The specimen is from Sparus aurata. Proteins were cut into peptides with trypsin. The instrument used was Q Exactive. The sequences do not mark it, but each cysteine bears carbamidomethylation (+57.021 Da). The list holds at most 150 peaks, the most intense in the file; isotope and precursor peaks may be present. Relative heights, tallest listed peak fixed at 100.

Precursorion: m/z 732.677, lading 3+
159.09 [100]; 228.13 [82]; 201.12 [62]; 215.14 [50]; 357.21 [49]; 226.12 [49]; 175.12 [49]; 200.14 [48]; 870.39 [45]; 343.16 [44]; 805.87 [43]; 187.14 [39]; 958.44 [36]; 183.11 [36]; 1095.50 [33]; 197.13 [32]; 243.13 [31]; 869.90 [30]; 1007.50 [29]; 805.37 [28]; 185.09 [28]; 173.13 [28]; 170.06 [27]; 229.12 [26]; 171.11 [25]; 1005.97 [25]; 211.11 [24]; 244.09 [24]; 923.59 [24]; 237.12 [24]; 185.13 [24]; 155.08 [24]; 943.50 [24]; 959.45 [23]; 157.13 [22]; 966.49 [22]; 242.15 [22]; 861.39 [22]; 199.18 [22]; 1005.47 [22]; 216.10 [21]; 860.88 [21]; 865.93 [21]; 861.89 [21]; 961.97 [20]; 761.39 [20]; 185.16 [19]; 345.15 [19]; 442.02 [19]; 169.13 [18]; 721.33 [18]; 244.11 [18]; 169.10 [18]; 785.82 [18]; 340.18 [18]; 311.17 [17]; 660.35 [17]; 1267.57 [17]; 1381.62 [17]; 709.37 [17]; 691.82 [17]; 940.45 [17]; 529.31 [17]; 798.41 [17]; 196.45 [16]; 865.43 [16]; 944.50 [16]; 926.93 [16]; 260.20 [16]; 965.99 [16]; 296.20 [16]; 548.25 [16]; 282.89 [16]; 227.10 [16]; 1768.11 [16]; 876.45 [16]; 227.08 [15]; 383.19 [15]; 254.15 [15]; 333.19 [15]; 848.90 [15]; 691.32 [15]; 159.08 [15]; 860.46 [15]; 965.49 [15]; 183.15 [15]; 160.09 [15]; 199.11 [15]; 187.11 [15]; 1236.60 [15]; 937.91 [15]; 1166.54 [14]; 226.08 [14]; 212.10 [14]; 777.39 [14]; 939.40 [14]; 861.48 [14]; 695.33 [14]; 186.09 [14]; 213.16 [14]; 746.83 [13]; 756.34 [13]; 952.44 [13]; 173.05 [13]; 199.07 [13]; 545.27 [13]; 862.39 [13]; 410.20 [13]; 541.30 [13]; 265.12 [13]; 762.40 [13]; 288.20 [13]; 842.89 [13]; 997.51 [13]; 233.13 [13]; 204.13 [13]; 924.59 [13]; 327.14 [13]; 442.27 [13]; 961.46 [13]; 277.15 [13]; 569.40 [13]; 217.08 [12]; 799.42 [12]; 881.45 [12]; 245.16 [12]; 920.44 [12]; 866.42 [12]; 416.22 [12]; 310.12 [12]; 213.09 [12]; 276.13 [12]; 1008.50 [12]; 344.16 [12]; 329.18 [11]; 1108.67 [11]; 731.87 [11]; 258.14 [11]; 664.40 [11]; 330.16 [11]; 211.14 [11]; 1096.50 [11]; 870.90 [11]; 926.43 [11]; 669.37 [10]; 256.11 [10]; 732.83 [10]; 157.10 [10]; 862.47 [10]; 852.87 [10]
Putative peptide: WGTIEVENTAHCEFAYLR
Reliability: very high, 99%
Formula: C98H142N26O30S | Intensity explained: 27% | Cleavages seen: 14 of 17 | Taxon: Sparus aurata | Order not fixed by the main ion series: V6-E7, F14-Y16
Peak identities: imm(W) 159.09; y1 175.12; y14++ 13C 870.39; internal VEN 343.16; y13++ 13C 805.87; y7 958.44; y8 1095.50; y14++ 869.90; y13++ 805.37; y17++ 13C 1005.97; y14-H2O++ 13C 861.39; y17++ 1005.47; y14-H2O++ 860.88; y14-H2O++ 13C2 861.89; b3 345.15; b2 244.11; y10 1267.57; y11 1381.62; y11++ 13C 691.82; y6 798.41; y15++ 13C 926.93; y8++ 548.25; y11++ 691.32; imm(W) 13C 160.09; y9 1166.54; y12-H2O++ 746.83; y14-H2O++ 13C3 862.39; y2 288.20; b3-H2O 327.14; y6 13C 799.42; internal VEN 13C 344.16; y8 13C 1096.50; y14++ 13C2 870.90; y15++ 926.43; y5 669.37